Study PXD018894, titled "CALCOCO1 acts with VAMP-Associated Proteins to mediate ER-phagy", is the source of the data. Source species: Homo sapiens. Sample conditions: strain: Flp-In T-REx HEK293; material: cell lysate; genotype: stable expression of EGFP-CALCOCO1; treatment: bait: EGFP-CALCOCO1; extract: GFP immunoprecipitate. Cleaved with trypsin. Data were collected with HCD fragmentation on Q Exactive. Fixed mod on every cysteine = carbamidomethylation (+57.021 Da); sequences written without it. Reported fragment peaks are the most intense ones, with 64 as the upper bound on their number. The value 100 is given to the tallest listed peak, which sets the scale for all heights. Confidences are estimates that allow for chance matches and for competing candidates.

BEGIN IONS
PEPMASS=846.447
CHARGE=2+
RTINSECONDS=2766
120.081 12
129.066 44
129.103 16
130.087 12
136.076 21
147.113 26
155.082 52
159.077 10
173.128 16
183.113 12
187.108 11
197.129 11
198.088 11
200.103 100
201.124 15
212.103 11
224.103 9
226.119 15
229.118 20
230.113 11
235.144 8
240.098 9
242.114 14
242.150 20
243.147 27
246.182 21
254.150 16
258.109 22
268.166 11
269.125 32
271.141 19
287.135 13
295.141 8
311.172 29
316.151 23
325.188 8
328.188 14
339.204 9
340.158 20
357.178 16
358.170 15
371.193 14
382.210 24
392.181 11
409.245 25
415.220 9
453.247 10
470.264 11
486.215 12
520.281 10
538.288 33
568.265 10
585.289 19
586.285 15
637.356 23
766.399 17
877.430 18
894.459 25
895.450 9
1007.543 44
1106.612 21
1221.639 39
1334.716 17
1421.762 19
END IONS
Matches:
* AGAASLDVIQEVEYVK (prob. 99%)
Intensity explained: 71%
Source protein: Probable ATP-dependent RNA helicase DDX41 (DDX41, Q9UJV9)
Protein's organism: Homo sapiens
Observed mass: 1690.879 Da
Fragment assignments: 200.103 (b3) | 1007.543 (y8) | 129.066 (b2) | 1221.639 (y10) | 538.288 (y4) | 243.147 (a4) | 147.113 (y1) | 894.459 (y7) | 409.245 (y3) | 637.356 (y5) | 316.151 (SLD internal) | 258.109 (QE internal) | 1106.612 (y9) | 136.076 (imm. Y) | 246.182 (y2) | 229.118 (LD internal) | 242.150 (IQ internal) | 1421.762 (y12) | 271.141 (b4) | 877.430 (y7-NH3) | 766.399 (y6) | 1334.716 (y11) | 357.178 (QEV internal) | 173.128 (SL-CO internal) | 129.103 (y1-H2O) | 201.124 (SL internal) | 586.285 (b7) | 358.170 (b5) | 328.188 (LDV internal) | 371.193 (IQE internal) | 287.135 (GAAS internal) | 130.087 (y1-NH3) | 183.113 (SL-H2O internal) | 212.103 (AAS-H2O internal) | 392.181 (VEY internal) | 230.113 (AAS internal) | 470.264 (VIQE internal) | 453.247 (b6-H2O) | 520.281 (y4-H2O) | 159.077 (AS internal) | 415.220 (SLDV internal) | 240.098 (QE-H2O internal)